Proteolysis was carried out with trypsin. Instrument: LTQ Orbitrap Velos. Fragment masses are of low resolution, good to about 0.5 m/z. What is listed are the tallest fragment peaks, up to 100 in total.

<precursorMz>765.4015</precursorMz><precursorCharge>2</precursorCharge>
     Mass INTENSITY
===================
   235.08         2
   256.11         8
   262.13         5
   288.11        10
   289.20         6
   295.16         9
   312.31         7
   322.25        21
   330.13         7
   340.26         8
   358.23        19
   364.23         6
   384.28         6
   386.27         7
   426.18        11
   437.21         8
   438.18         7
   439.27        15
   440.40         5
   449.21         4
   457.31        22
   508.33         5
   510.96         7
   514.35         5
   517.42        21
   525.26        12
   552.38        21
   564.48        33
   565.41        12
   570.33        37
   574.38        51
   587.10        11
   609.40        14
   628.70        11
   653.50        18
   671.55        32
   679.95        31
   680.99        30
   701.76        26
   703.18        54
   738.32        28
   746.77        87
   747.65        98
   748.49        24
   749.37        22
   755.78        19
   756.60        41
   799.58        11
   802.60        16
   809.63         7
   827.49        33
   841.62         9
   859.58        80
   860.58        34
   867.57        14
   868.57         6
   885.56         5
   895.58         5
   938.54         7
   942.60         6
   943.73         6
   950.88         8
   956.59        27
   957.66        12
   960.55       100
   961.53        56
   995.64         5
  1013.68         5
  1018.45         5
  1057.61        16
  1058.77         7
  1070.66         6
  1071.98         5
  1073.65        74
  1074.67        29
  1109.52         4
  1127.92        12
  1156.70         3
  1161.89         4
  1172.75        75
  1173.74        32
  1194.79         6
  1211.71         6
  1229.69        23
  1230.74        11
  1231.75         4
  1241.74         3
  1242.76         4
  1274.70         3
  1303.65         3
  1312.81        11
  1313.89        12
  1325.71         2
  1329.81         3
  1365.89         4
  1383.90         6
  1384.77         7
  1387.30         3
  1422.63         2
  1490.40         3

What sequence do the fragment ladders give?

From precursor m/z 765.4015 and charge 2+, the neutral mass comes to 1528.788 Da.

y ions in order from the C-terminus, measured from water plus a proton (19.018):
y? 517.42: +498.40 = a gap, not read here
y? 574.38: +56.96 = G
y? 802.60: +228.22 = possibly D + L/I, or E + V, or M + P, or N + N
y? 859.58: +56.98 = G
y? 960.55: +100.97 = T
y? 1073.65: +113.10 = L/I
y? 1172.75: +99.10 = V
The whole peptide (MH+) lies 357.05 above the last y ion, matching a gap, not read here

b ladder as read from the N-terminus, with a proton (1.007) as the base:
b? 358.23: +357.22 = a gap, not read here
b? 457.31: +99.08 = V
b? 570.33: +113.02 = L/I
b? 671.55: +101.22 = T
b? 827.49: +155.94 = possibly R, or G + V
b? 956.59: +129.10 = E
b? 1013.68: +57.09 = G
b? 1070.66: +56.98 = G
b? 1241.74: +171.08 = possibly G + N
b? 1312.81: +71.07 = A
b? 1383.90: +71.09 = A
From the final b ion to the full peptide (MH+, water subtracted): 127.89 = K/Q

The complement of y 802.60 lies 99.29 from b 827.49: V

Reading, N- to C-terminus: [gap 357.22]VLTGVEGG[gap 171.08]AA(K/Q) (unresolved stretches are given as masses). Leu and Ile weigh the same, so both are written L.

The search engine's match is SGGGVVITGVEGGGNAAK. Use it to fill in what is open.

Gap 357.22 -> SGGGV (357.165)
Gap 171.08 -> GN (171.064)
Calculated mass 1528.785 Da; observed 1528.788 Da.

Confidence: secure, 99%
What each peak is: {"960.55": "y(11)", "859.58": "y(10)", "1172.75": "y(13)", "1073.65": "y(12)", "961.53": "y(11) M+1", "574.38": "y(7)", "756.60": "parent-H2O²⁺", "570.33": "b(7)", "860.58": "y(10) M+1", "827.49": "b(10)", "1173.74": "y(13) M+1", "671.55": "b(8)", "1074.67": "y(12) M+1", "956.59": "b(11)", "457.31": "b(6)", "517.42": "y(6)", "552.38": "b(7)-H2O", "358.23": "b(5)", "653.50": "b(8)-H2O", "802.60": "y(9)", "439.27": "b(6)-H2O", "957.66": "b(11) M+1", "1313.89": "b(16) M+1", "1312.81": "b(16)", "799.58": "a(10)", "587.10": "y(13)²⁺", "340.26": "b(5)-H2O", "386.27": "y(4)-NH3", "809.63": "b(10)-H2O", "938.54": "b(11)-H2O", "942.60": "y(11)-H2O", "1383.90": "b(17)", "1070.66": "b(13)", "1013.68": "b(12)", "995.64": "b(12)-H2O", "440.40": "b(6)-H2O M+1", "1365.89": "b(17)-H2O", "1241.74": "b(15)"}